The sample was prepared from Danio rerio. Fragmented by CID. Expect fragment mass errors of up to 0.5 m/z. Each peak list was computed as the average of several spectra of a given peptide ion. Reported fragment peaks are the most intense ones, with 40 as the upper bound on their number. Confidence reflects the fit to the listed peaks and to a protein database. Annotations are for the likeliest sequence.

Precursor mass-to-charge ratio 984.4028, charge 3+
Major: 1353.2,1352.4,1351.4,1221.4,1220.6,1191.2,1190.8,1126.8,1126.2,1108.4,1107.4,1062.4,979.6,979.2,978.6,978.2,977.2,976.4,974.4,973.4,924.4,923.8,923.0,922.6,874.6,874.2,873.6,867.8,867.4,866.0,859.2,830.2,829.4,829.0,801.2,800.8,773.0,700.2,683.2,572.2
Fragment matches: y4 572.2, y5 +Q 700.2, y6 +E 829.4, y7 +F 976.4, y8 +M 1107.4, y9 +L 1220.6, y12++ +GHW 800.8, y14++ +MD 924.4, y15++ +V 973.4, y20+++ 873.6, b11 1351.4, b15++ 923.0, b17++ +MF 1062.4, b18++ +E 1126.2, parent-H2O+++ 978.6, y8 M+1 1108.4, b11 M+1 1352.4
Proposed peptide: MSDC[+57.0215]QSC[+57.0215]HVMDGHWLMFEQPHYR 90%
PTMs: carbamidomethylation on C4 and carbamidomethylation on C7
Formula: C125H179N37O37S5
Calculated monoisotopic mass: 2950.1866 Da
Cleavages seen: 10 of 22